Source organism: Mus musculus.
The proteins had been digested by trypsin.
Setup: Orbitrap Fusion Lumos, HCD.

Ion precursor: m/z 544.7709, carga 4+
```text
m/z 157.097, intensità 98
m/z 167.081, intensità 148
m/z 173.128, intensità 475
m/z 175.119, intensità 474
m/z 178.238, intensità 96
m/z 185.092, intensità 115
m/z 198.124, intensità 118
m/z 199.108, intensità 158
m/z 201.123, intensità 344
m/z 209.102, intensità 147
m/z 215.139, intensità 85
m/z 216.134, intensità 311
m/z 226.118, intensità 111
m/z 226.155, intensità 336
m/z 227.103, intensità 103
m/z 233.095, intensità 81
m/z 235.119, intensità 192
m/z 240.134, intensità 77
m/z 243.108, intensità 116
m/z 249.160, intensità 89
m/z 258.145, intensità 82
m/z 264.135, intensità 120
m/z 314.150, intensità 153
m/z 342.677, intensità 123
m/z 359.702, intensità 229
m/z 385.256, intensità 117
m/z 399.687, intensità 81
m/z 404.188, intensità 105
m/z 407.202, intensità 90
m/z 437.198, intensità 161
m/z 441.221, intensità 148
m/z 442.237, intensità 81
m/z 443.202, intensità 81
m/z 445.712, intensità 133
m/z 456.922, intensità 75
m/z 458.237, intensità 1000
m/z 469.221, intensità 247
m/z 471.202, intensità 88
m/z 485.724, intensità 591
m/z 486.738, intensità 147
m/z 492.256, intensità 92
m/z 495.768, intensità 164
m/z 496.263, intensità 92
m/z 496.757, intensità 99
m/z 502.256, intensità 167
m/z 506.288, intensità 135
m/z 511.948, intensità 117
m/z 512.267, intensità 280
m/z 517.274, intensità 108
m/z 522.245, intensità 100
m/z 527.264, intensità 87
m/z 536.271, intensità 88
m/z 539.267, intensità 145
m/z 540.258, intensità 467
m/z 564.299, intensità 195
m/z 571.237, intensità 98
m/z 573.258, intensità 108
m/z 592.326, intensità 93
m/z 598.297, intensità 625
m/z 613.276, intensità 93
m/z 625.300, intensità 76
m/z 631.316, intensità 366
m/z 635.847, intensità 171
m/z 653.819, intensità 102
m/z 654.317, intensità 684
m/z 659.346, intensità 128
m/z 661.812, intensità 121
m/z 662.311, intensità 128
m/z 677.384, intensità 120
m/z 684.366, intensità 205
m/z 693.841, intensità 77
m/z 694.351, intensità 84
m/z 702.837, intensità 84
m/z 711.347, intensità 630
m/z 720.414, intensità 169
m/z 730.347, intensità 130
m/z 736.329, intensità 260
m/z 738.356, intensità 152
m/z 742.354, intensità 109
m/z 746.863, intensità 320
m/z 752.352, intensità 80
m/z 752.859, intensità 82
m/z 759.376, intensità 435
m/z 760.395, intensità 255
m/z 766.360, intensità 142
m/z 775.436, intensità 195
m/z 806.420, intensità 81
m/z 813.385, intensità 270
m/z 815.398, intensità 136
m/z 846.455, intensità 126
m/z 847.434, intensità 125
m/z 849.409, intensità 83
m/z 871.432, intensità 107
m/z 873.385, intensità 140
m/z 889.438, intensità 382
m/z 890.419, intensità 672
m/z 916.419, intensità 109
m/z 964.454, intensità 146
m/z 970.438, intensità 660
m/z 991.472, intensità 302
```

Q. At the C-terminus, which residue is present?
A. Arginine, i.e. R.

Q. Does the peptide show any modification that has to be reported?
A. No modifications to list.

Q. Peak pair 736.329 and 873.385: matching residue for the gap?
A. The match is histidine (H): gap 137.056, residue mass 137.059.

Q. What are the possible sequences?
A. SKPSFHAPEPKPHYDPADR (near certain, 99%)

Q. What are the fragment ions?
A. 458.237 = y4, 654.317 = y17^3+, 970.438 = y8, 711.347 = y12^2+, 598.297 = y10^2+, 485.724 = y8^2+, 175.119 = y1, 540.258 = internal PSFHA, 746.863 = y13^2+, 216.134 = b2, 736.329 = y6, 469.221 = internal PSFH, 437.198 = y7^2+, 199.108 = b2-NH3, 738.356 = b7-NH3, 964.454 = b9-NH3, 873.385 = y7, 815.398 = y14^2+, 342.677 = b6^2+, 198.124 = b2-H2O, 573.258 = y5, 653.819 = y11-H2O^2+, 157.097 = b3^2+, 702.837 = y12-NH3^2+, 443.202 = internal SFHA

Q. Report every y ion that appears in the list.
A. y1, y4, y5, y6, y7, y8, y10, y12, y13, y14 and y17.

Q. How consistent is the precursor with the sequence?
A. The mass error is +2.2 ppm, as the calculated m/z is 544.7697.

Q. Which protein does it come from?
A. Mitogen-activated protein kinase kinase kinase kinase 4 (Map4k4, P97820), residues 514 to 532 (shared; other genes: 1).